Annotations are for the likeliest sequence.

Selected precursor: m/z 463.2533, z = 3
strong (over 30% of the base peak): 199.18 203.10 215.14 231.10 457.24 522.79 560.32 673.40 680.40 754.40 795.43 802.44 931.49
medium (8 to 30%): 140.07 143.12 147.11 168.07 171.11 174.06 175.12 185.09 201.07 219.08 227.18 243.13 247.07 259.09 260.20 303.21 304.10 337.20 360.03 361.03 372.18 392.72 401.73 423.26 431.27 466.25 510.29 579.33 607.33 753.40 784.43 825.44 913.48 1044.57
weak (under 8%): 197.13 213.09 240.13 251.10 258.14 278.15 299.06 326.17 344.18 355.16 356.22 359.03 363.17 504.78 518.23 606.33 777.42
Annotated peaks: y(1) at 175.12, y(2) at 303.21, y(3) at 431.27, y(4) at 560.32, y(5) at 673.40, y(5)++ at 337.20, y(6) at 802.44, y(6)++ at 401.73, y(7) at 931.49, y(7)++ at 466.25, y(8) at 1044.57, y(8)++ at 522.79, y(9)++ at 579.33, b(2) at 231.10, b(3) at 344.18, y(6)-H2O at 784.43, y(6)-H2O++ at 392.72, y(7)-H2O at 913.48, b(2)-H2O at 213.09, b(3)-H2O at 326.17, a(2) at 203.10, LL-CO internal at 199.18, EL-CO internal at 215.14, LL internal at 227.18, EL internal at 243.13, EE internal at 259.09, ELL internal at 356.22, LEE internal at 372.18
Sequence: TELLEELEQKR
How sure: 99%
Backbone bonds with an ion: 9 of 10
Precursor neutral mass: 1386.738 Da

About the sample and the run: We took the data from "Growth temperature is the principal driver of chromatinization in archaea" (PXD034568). The sample: organism: Methanomassiliicoccus luminyensis; strain: DSM 25720; material: cells; extract: whole cell extract; time: 10 days growth. Enzyme: trypsin. Mass spectrometer Q Exactive, fragmentation HCD.